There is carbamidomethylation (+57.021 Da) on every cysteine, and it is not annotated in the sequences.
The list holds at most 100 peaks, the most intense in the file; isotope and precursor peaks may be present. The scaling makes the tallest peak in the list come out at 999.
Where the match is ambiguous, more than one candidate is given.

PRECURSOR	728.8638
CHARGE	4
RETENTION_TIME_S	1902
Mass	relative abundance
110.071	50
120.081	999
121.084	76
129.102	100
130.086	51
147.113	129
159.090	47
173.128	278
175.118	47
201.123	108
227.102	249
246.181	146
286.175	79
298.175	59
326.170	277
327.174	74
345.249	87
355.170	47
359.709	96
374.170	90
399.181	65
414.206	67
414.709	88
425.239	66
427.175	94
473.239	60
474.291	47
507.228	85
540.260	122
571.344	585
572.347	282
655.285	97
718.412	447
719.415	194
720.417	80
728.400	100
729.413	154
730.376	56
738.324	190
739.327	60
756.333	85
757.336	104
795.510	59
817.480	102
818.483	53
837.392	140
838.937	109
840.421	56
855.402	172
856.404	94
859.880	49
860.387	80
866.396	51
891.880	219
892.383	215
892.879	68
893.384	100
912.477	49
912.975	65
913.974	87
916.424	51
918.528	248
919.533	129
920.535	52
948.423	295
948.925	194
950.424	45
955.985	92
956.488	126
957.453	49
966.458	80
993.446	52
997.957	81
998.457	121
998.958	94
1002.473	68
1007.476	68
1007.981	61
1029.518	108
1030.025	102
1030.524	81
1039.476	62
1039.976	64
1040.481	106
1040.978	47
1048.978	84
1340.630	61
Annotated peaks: 120.08 [imm F], 571.34 [y5+], 718.41 [y6+], 948.42 [b16++], 572.35 [y5+ M+1], 173.13 [y3++], 326.17 [int. PEV], 227.10 [int. PE], 918.53 [y8+], 891.88 [b15++], 892.38 [b15++ M+1], 948.93 [b16++ M+1], 719.42 [y6+ M+1], 738.32 [b7-H2O+], 855.40 [b8+], 246.18 [y2+], 837.39 [b8-H2O+], 147.11 [y1+], 919.53 [y8+ M+1], 956.49 [y16++ M+1], 540.26 [b5+], 998.46 [b17++ M+1], 838.94 [y14++], 201.12 [int. TV], 1029.52 [y17++], 1040.48 [b18-H2O++ M+2], 817.48 [y7+], 1030.03 [y17++ M+1], 129.10 [y1-H2O+], 893.38 [b15++ M+3], 655.29 [b6+], 359.71 [y6++], 427.18 [b4+], 856.40 [b8+ M+1], 998.96 [b17++ M+2], 955.99 [y16++], 374.17 [int. FPE], 345.25 [y3+], 756.33 [b7+], 997.96 [b17++], 1030.52 [y17++ M+2], 720.42 [y6+ M+2], 286.18 [y5++], 121.08 [imm F M+1], 327.17 [int. PEV M+1], 892.88 [b15++ M+2], 1002.47 [b9+], 425.24 [int. PEVV], 912.98 [y15++ M+1], 399.18 [a4+], 1039.98 [b18-H2O++ M+1], 1039.48 [b18-H2O++], 473.24 [int. VFPE], 739.33 [b7-H2O+ M+1], 818.48 [y7+ M+1], 920.54 [y8+ M+2], 130.09 [y1-NH3+], 110.07 [imm H], 912.48 [y15++], 474.29 [y4+], 1040.98 [b18-H2O++ M+3]
Top hit: AAM[+15.9949]HLDTVFSFCDRDLVTVFPEVVK (high)
PTMs: oxidation on M3
Molecular formula: C131H202N32O39S2
Calculated monoisotopic mass: 2911.4248 Da
Matched intensity: 83%
Cleavages seen: 18 of 24
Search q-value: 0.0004
Observed mass: 2911.426 Da
Stretches of unproven order: A1-H4, C12-D15

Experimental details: The sample: material: biological traces on historical clothing; extract: SDS-PAGE single band, trypsin digest. Digest: trypsin. Run on Orbitrap Astral.